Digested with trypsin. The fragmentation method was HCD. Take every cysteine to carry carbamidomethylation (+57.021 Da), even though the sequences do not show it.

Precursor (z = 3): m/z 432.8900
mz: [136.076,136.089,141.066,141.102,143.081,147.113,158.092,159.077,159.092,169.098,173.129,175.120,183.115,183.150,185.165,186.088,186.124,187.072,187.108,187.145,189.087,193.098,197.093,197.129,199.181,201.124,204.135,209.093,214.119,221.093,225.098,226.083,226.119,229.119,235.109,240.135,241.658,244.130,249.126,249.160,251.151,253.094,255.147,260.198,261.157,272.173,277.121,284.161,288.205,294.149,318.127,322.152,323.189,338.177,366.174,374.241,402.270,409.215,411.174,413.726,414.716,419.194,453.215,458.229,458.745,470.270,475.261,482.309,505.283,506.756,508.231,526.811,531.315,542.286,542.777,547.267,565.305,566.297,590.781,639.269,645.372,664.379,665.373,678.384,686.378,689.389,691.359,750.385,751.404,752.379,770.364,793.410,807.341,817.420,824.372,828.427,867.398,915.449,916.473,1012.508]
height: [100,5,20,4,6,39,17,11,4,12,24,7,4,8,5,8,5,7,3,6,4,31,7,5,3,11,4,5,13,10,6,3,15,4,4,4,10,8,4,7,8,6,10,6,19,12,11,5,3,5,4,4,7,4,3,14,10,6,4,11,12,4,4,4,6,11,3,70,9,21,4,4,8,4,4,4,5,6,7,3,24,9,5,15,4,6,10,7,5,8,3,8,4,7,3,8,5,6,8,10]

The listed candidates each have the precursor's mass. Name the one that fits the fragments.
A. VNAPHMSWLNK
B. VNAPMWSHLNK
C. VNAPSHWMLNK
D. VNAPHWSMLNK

Candidate C.

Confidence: 99%
Ion assignments: y1 (147.113), immonium W (159.092), a2 (186.124), b2-NH3 (197.093), b2 (214.119), y2-NH3 (244.130), y2 (261.157), internal-PSH (322.152), y3 (374.241), y6^2 (414.716), b8-H2O^2 (453.215), y7^2 (458.229), y4 (505.283), y8^2 (506.756), internal-PSHW (508.231), y10-NH3^2 (590.781), internal-PSHWM (639.269), y5 (691.359), y6 (828.427), y7 (915.449), y8 (1012.508)